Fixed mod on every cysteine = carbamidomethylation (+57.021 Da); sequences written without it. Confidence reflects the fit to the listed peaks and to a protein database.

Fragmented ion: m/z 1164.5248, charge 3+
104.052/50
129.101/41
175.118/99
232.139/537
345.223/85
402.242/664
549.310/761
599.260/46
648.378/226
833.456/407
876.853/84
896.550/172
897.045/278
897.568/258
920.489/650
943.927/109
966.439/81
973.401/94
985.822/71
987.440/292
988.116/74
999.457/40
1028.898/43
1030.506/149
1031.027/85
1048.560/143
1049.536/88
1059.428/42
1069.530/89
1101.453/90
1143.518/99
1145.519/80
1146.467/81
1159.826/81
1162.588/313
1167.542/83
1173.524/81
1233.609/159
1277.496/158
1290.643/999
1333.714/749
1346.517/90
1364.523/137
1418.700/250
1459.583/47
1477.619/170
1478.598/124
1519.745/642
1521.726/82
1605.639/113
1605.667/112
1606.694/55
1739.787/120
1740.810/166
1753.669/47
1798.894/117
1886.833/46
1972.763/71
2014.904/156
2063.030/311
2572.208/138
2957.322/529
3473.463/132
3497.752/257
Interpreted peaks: 175.12 is y_1 +R | 232.14 is y_2 +G | 345.22 is y_3 +L | 402.24 is y_4 +G | 549.31 is y_5 +F | 648.38 is y_6 +V | 833.46 is y_8 +GQ | 920.49 is y_9 +S | 1162.59 is y_11 +NQ | 1233.61 is y_12 +A | 1290.64 is y_13 +G | 1418.70 is y_14 +Q | 1519.75 is y_15 +T | 943.93 is y_18^2+ +M[Oxidation]GY | 2014.90 is y_19 +Q | 1059.43 is b_9 | 1146.47 is b_10 +S | 1277.50 is b_11 +M | 1364.52 is b_12 +S | 1477.62 is b_13 +L | 1605.67 is b_14 +Q | 876.85 is b_15^2+ +M[Oxidation] | 1101.45 is b_19^2+ | 999.46 is y_19-NH3^2+ | 1346.52 is b_12-H2O | 1028.90 is b_18-NH3^2+ | 104.05 is Imm-M
Matches:
1) LGTDK[Crotonyl]CDNSSMSLQM[Oxidation]GYTQGANQSGQVFGLGR (45%)
Observed mass: 3490.553 Da

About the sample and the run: The study's record names Homo sapiens and Mus musculus. Sample details: method: HCD, Orbitrap MS/MS peak list (MaxQuant). Digestion of the proteins employed trypsin. Multiply charged fragments may be listed at their singly charged m/z, since the data were charge-deconvoluted.